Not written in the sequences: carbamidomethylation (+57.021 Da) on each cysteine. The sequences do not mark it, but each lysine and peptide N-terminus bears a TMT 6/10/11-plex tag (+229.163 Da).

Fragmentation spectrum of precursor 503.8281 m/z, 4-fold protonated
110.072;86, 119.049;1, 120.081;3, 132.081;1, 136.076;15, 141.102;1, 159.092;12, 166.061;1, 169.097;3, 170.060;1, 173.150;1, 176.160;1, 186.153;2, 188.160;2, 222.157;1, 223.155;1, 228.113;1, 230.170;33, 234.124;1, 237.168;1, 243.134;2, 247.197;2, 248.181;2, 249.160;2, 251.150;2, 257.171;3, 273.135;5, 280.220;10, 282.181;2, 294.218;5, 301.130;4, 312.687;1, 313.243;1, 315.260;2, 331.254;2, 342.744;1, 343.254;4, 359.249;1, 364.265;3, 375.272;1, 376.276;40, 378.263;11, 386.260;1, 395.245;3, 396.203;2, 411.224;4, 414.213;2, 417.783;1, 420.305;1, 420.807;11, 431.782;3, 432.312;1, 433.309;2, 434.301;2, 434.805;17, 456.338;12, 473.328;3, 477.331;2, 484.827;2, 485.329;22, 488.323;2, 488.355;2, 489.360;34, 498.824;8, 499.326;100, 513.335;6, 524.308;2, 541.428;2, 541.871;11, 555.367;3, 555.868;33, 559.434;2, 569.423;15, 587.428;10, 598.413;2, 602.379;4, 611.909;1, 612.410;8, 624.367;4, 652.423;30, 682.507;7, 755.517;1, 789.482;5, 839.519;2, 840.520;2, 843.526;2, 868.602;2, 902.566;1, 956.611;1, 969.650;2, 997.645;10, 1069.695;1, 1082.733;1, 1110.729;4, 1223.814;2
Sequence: KPALELLHYLK
Est. probability: 0.99
Other possibilities: none
Calculated monoisotopic mass: 2011.2803 Da
Precursor mass error: +1.5 ppm
Explained intensity: 71%
Protein: Small ribosomal subunit protein mS29 (DAP3, P51398)
Position in protein: 103-113
Peak annotations:
  376.276 y1
  489.360 y2
  652.423 y3
  789.482 y4
  395.245 y4 2+
  902.566 y5
  587.428 b1
  294.218 b1 2+
  342.744 b2 2+
  755.517 b3
  378.263 b3 2+
  868.602 b4
  434.805 b4 2+
  997.645 b5
  499.326 b5 2+
  1110.729 b6
  555.868 b6 2+
  1223.814 b7
  612.410 b7 2+
  359.249 y1-NH3
  559.434 a1
  969.650 a5
  1082.733 a6
  141.102 PA-CO internal
  169.097 PA internal
  223.155 LH-CO internal
  243.134 LE internal
  251.150 LH internal
  273.135 HY-CO internal
  282.181 PAL internal
  301.130 HY internal
  411.224 PALE internal
  414.213 LHY internal
  524.308 PALEL internal
  110.072 imm. H
  136.076 imm. Y
  230.170 whole tag

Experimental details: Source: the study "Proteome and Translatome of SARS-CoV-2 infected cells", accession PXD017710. Derived from Homo sapiens. The sample: run type: fraction series; material: cells; fraction: 8. Proteins were digested with trypsin. Spectra were recorded on Q Exactive HF using HCD fragmentation.